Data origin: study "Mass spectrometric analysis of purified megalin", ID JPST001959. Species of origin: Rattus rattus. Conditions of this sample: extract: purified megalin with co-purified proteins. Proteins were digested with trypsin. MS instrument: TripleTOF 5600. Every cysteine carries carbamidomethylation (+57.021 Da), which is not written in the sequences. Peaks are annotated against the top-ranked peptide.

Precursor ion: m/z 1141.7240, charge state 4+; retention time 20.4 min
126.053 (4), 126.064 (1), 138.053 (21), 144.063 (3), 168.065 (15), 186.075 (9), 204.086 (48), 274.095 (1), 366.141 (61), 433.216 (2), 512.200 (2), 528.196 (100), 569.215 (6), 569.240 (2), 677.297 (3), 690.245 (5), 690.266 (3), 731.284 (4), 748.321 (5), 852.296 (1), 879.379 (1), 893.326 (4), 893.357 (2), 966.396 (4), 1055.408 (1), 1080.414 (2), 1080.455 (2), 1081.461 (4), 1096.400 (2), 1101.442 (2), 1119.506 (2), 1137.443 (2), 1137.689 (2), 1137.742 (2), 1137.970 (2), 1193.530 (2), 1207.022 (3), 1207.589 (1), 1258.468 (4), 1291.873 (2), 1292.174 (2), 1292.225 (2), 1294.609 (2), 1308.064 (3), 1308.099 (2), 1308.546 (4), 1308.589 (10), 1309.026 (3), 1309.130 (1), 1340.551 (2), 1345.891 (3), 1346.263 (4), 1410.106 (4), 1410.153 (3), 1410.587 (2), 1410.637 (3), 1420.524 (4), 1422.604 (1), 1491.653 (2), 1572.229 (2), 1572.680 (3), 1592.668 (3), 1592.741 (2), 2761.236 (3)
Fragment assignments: nothing assigned
Peptide call: no reliable match
Precursor neutral mass: 4562.867 Da